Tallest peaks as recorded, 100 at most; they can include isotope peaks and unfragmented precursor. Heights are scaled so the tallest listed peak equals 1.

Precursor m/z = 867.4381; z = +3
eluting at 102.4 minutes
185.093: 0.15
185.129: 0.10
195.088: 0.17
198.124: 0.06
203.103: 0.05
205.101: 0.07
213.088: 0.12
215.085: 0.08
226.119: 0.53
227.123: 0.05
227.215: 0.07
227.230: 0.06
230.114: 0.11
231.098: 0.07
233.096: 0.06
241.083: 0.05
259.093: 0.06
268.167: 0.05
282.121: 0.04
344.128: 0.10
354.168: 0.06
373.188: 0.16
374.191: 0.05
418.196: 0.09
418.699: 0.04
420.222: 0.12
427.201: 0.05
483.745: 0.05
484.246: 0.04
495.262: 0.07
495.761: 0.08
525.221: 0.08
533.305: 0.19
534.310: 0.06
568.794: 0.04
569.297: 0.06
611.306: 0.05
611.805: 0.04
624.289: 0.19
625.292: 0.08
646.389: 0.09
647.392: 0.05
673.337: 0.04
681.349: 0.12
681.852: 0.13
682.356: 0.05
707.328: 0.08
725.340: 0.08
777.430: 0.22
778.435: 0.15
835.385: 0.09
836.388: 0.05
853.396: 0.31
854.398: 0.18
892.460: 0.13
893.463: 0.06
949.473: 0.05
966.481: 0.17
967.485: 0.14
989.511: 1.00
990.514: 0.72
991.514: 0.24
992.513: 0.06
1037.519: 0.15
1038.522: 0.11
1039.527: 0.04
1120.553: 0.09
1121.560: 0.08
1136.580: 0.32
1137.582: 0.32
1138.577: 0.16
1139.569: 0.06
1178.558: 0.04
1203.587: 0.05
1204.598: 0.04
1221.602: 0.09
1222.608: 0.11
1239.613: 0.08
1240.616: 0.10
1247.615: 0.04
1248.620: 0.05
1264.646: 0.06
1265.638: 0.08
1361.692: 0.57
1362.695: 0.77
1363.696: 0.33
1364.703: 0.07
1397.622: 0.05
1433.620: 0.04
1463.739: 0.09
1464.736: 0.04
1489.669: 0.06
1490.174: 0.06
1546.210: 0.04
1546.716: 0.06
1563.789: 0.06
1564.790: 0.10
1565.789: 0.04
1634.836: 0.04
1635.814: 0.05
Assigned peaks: 420.22 is y4+, 533.31 is y5+ +L, 646.39 is y6+ +I, 777.43 is y7+ +M, 892.46 is y8+ +D, 989.51 is y9+ +P, 495.26 is y9++, 1136.58 is y10+ +F, 568.79 is y10++, 1264.65 is y11+ +Q, 1361.69 is y12+ +P, 681.35 is y12++, 1563.79 is y14+ +TT, 1634.84 is y15+ +A, 195.09 is b2+ +GH, 282.12 is b3+ +S, 525.22 is b5+ +GW, 624.29 is b6+ +V, 725.34 is b7+ +T, 853.40 is b8+ +Q, 427.20 is b8++, 966.48 is b9+ +I, 483.75 is b9++, 1037.52 is b10+ +A, 1239.61 is b12+ +TT, 1247.62 is y11-NH3+, 707.33 is b7-H2O+, 354.17 is b7-H2O++, 835.39 is b8-H2O+, 418.20 is b8-H2O++, 1120.55 is b11-H2O+, 1221.60 is b12-H2O+, 611.31 is b12-H2O++, 185.09 is internal PD-CO, 185.13 is internal IA, 198.12 is internal PQ-CO, 203.10 is internal TT, 213.09 is internal PD, 226.12 is internal PQ, 230.11 is internal TQ, 344.13 is internal PDM, 373.19 is internal PQF, 227.12 is internal PQ M+1, 374.19 is internal PQF M+1, 418.70 is b8-H2O++ M+1, 484.25 is b9++ M+1, 495.76 is y9++ M+1, 534.31 is y5+ M+1, 611.81 is b12-H2O++ M+1, 625.29 is b6+ M+1, 647.39 is y6+ M+1, 681.85 is y12++ M+1, 682.36 is y12++ M+2, 778.44 is y7+ M+1, 836.39 is b8-H2O+ M+1, 854.40 is b8+ M+1, 893.46 is y8+ M+1, 967.49 is b9+ M+1, 990.51 is y9+ M+1, 991.51 is y9+ M+2, 992.51 is y9+ M+3, 1038.52 is b10+ M+1, 1039.53 is b10+ M+2, 1121.56 is b11-H2O+ M+1, 1137.58 is y10+ M+1, 1138.58 is y10+ M+2, 1222.61 is b12-H2O+ M+1, 1240.62 is b12+ M+1, 1248.62 is y11-NH3+ M+1, 1265.64 is y11+ M+1, 1362.70 is y12+ M+1, 1363.70 is y12+ M+2, 1364.70 is y12+ M+3, 1564.79 is y14+ M+1, 1565.79 is y14+ M+2
First choice: GHSGWVTQIATTPQFPDMILSASR
Assignment confidence: 99%
Modified residues: none | Precursor error: +2.8 ppm | Bonds covered: 17 of 23 | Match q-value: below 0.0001 | Protein match: Small ribosomal subunit protein RACK1 (gnb2l1, O42248) | Observed mass: 2599.292 Da | Residues the ladder does not order: G1-H2, G4-W5, S21-R24

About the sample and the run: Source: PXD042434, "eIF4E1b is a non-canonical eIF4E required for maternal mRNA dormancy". The sample material stems from Danio rerio. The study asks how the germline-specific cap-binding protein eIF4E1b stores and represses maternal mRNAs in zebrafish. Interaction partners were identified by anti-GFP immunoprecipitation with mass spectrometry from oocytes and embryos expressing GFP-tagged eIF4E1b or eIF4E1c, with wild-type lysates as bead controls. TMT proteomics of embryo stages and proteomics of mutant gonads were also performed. The protease used was trypsin. The fragmentation method was HCD.